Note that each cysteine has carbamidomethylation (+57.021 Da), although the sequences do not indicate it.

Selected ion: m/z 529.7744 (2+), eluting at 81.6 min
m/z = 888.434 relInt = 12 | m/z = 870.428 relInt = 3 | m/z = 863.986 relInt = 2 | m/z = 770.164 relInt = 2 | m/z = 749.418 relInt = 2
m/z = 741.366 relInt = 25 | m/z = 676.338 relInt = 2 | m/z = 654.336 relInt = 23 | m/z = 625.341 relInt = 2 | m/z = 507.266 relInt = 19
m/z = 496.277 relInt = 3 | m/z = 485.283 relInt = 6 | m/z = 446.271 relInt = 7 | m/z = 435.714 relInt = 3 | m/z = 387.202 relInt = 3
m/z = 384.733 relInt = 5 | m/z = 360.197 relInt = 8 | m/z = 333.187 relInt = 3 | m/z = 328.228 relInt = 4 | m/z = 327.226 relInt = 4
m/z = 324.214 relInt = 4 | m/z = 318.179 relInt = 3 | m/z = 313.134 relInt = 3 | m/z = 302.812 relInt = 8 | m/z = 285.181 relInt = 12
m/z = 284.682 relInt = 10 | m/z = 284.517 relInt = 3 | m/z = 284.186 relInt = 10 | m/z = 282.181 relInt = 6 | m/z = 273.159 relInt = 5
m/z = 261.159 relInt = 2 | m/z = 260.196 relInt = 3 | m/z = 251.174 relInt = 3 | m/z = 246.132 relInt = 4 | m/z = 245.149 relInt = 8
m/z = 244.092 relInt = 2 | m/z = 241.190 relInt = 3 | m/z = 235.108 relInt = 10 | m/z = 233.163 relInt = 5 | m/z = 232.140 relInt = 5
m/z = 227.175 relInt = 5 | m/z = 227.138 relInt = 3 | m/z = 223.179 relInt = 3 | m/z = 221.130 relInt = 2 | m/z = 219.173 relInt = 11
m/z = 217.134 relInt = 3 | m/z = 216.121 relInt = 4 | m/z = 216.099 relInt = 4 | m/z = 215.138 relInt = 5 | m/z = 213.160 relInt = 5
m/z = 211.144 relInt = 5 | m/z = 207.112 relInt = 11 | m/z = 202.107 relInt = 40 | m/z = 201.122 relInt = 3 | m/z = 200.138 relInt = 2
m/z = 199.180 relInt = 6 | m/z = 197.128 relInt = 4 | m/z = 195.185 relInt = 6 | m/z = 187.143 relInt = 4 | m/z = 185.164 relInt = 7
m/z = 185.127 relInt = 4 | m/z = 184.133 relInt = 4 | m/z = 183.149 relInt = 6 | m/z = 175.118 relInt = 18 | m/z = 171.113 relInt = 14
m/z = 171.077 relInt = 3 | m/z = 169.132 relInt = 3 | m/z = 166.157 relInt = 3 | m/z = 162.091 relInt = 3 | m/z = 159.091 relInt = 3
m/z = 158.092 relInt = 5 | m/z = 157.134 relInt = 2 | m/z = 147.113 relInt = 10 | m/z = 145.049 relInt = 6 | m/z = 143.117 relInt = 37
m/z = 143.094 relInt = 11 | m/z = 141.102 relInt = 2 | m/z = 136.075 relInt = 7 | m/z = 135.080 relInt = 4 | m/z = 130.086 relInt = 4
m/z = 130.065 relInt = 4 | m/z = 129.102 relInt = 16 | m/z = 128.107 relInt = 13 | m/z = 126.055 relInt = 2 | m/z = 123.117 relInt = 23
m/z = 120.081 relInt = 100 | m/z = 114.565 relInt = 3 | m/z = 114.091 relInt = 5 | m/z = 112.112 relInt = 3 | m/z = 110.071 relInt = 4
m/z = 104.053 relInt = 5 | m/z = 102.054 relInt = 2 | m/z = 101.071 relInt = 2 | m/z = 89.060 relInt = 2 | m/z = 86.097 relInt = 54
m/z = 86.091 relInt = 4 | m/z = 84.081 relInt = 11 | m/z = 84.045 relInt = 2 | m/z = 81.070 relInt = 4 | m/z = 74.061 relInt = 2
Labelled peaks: {"immonium Q-NH3": 84.045, "immonium L/I": 86.097, "immonium Q": 101.071, "immonium F": 120.081, "a2": 143.117, "y1-NH3": 158.092, "b2": 171.113, "y1": 175.118, "internal-FS-CO": 207.112, "y2": 232.140, "internal-LF-CO": 233.163, "internal-FS": 235.108, "internal-LF": 261.159, "b3": 318.179, "y3": 360.197, "b4-H2O": 387.202, "y7-H2O++": 435.714, "y4": 507.266, "y5": 654.336, "y6": 741.366, "y7-H2O": 870.428, "y7": 888.434}
Best candidate: GLFSFFQGR
Estimated confidence: 0.99
Runners-up: nothing close
Modified residues: none | Calculated mass: 1057.5345 Da | Precursor error: -0.3 ppm | Share of listed intensity explained: 46% | Bond coverage: 7 of 8 | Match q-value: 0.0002 | From protein: MAU2 chromatid cohesion factor homolog (Mau2, Q9D2X5) | Position in protein: 472-480 | Order taken from the database: G1-L2

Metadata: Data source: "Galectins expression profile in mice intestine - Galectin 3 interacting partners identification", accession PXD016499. Taxonomy: Mus musculus. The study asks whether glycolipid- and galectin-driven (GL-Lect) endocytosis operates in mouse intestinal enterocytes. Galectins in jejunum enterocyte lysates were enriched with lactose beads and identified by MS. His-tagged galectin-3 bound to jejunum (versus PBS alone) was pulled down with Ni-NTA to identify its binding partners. Sample conditions: strain: C57BL/6; material: jejunum enterocytes. Digested with trypsin. Fragmentation type: HCD.